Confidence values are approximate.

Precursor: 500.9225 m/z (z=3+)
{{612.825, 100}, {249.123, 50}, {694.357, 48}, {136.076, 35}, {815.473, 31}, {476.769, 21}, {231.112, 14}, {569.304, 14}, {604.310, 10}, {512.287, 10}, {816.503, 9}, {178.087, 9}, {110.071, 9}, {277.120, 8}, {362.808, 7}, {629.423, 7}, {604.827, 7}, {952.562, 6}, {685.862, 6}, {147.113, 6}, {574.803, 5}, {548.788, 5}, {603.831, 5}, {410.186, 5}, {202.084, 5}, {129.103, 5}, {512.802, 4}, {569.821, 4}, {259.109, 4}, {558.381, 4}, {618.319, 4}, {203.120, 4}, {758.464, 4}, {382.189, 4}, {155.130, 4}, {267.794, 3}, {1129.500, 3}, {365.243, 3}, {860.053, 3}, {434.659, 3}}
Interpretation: [Acetyl]-AYSNAHGEAAARLK
Confidence: almost certain
Competing matches: none close
Chemical formula: C64H101N21O21; Error: -1.6 ppm; Explained intensity: 76%; Bond coverage: 9 of 13; Organism: Homo sapiens; Observed mass: 1499.746 Da
Annotation: {"y12++": 612.825, "a2": 249.123, "y13++": 694.357, "immonium Y": 136.076, "y8": 815.473, "y9++": 476.769, "y11++": 569.304, "y12-NH3++": 604.310, "y10++": 512.287, "immonium H": 110.071, "b2": 277.120, "y1": 147.113, "y12-H2O++": 603.831, "internal SN": 202.084, "y1-H2O": 129.103, "b2-H2O": 259.109, "y5": 558.381, "y7": 758.464}

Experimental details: The sample under study is from Homo sapiens. The digesting enzyme was trypsin. Fragment ions were generated by HCD.